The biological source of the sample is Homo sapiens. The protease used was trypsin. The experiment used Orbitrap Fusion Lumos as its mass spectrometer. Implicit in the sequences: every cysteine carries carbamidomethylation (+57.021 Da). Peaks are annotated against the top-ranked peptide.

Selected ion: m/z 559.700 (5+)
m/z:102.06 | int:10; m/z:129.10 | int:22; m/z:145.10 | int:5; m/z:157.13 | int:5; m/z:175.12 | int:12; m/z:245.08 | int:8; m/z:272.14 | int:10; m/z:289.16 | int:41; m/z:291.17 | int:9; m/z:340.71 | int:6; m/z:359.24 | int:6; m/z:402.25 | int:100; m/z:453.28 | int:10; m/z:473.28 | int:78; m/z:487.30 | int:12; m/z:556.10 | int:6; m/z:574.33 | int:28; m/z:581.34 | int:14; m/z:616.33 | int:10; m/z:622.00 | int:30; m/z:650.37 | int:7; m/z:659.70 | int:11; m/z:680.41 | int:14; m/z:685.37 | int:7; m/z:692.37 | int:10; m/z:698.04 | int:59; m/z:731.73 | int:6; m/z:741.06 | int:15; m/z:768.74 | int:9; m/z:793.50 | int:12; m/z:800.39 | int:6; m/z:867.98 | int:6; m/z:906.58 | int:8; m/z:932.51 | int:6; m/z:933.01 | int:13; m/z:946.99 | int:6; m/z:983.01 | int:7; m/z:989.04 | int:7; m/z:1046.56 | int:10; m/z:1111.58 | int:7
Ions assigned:
175.12,y1 +R
289.16,y2 +N
402.25,y3 +L
473.28,y4 +A
574.33,y5 +T
453.28,b5
581.34,b6 +Q
291.17,b6++
680.41,b7 +V
340.71,b7++
793.50,b8 +L
906.58,b9 +I
867.98,b16++
932.51,b17++ +E
622.00,b17+++
989.04,b18++ +L
659.70,b18+++
1046.56,b19++ +D
698.04,b19+++
741.06,b20+++ +E
272.14,y2-NH3
685.37,y6-H2O
800.39,y7-H2O
556.10,precursor-H2O^5
245.08,int. DE
102.06,immonium E
Top hit: KAGPVQVLIVKDDHSFELDETALNR
Reliability: confident, 99%
Alternative assignments: none in contention
Bonds covered: 14 of 24 | Organism: Homo sapiens